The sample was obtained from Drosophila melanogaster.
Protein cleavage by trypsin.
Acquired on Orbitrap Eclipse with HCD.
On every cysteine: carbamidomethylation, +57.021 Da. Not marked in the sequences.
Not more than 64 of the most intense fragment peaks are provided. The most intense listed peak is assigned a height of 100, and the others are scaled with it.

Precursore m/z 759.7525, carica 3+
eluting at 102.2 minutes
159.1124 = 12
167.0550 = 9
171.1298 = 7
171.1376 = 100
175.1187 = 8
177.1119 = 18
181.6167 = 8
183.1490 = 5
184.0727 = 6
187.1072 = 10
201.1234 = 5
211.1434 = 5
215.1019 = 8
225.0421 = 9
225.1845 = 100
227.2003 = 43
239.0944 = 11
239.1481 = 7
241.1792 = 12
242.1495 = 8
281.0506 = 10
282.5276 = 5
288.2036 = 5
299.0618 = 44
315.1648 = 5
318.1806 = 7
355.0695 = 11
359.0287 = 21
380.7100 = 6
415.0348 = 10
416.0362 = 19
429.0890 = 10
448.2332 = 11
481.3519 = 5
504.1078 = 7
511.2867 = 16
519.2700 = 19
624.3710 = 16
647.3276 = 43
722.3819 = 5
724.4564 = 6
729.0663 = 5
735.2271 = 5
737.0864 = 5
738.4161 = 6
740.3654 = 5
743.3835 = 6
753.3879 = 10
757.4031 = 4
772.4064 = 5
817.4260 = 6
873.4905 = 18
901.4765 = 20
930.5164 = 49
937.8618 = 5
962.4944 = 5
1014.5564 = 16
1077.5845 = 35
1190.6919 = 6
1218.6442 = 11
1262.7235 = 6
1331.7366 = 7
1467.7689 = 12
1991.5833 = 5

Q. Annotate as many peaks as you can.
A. [(175.1187, "y1 +R"), (288.2036, "y2 +I"), (448.2332, "y3 +C"), (519.2700, "y4 +A"), (647.3276, "y5 +Q"), (380.7100, "y6^2+ +L"), (873.4905, "y7 +I"), (930.5164, "y8 +G"), (1077.5845, "y9 +F"), (1467.7689, "y13"), (187.1072, "b2 +SV"), (743.3835, "y6-NH3"), (159.1124, "a2"), (242.1495, "internal AIG"), (318.1806, "internal IFG"), (511.2867, "internal PLTQA"), (624.3710, "internal PLTQAI")]

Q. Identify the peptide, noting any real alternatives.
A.
- SVPLTQAIGGYIFGILQACIR (prob. 0.99)